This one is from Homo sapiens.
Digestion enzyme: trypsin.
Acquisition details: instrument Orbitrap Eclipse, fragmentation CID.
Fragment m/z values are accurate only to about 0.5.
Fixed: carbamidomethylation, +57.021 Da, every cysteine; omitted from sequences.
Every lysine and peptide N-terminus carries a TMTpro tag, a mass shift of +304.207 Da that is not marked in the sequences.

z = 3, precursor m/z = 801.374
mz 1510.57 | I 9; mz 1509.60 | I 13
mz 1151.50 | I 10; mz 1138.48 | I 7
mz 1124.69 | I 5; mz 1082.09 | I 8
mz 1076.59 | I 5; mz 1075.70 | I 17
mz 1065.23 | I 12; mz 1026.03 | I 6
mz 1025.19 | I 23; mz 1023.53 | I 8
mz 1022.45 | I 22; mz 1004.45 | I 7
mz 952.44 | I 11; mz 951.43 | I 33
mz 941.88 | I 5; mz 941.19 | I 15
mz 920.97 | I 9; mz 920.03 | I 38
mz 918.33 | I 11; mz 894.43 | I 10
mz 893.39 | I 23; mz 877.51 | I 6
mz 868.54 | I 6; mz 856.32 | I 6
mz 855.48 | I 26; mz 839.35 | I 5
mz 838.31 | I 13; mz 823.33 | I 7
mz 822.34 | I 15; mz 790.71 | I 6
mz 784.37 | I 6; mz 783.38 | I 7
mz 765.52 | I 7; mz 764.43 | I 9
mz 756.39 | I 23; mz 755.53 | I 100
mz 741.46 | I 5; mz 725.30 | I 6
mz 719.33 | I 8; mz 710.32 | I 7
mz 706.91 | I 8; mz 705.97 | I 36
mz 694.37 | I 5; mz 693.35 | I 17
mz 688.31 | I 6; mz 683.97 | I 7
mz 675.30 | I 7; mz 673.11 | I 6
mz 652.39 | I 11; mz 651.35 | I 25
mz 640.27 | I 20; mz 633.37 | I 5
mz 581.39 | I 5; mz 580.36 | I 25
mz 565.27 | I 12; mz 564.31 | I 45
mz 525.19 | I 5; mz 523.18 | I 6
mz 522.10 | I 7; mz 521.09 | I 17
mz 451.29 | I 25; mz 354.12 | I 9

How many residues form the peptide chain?
17 residues long.

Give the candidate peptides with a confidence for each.
YIEYMCDMVAEEPITPH [99%]

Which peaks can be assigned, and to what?
ion	m/z
y3	354.12
y5	564.31
y6	693.35
y7	822.34
y8	893.39
b3	710.32
b5	1004.45
b7^2	640.27
b8^2	705.97
b9	1509.60
b9^2	755.53
b12^2	920.03
b14^2	1025.19
b15^2	1075.70
y6-H2O	675.30
b11^2 or b4-H2O	855.48
y5 M+1	565.27
y6 M+1	694.37
y7 M+1	823.33
y8 M+1	894.43
b9 M+1	1510.57

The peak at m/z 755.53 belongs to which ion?
m/z 755.53 represents b9^2, namely the first 9 residues (YIEYMCDMV), charge 2+.

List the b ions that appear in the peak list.
b3, b5, b7, b8, b9, b12, b14 and b15.

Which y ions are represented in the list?
y3, y5, y6, y7 and y8.

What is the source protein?
Cyclin-G-associated kinase (GAK, O14976), residues 555 to 571.